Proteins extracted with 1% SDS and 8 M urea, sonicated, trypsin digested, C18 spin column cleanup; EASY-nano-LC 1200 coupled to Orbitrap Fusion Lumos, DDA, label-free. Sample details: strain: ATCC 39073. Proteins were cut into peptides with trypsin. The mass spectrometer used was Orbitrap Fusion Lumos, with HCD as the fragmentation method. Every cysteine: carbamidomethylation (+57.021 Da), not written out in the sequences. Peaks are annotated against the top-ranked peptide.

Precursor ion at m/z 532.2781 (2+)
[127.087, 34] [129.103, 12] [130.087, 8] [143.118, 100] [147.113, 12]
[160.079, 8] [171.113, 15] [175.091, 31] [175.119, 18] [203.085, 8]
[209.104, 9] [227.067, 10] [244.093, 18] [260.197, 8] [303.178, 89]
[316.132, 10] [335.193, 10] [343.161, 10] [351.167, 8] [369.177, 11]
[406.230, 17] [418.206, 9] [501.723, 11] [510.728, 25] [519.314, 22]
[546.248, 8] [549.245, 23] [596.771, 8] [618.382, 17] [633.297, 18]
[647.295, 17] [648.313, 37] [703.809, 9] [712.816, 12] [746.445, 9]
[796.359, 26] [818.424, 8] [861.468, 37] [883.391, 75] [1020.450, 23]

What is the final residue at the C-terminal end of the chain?
Lysine [K].

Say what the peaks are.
{"y1-H2O": 129.103, "y1-NH3": 130.087, "y1": 147.113, "a2": 175.091, "b2": 203.085, "y3": 335.193, "internal-DQV": 343.161, "y4": 406.230, "y5": 519.314, "y6": 618.382, "y7": 746.445, "y8": 861.468}

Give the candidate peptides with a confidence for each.
AMDQVIASTK
Assignment confidence: confident, 99%
Probably mixed in: GLMTTAHSYTNDQR (3+), giving b2 171.113, y1 175.119, y2 303.178, y3 418.206, y5 633.297, y6 796.359, y7 883.391, y8 1020.450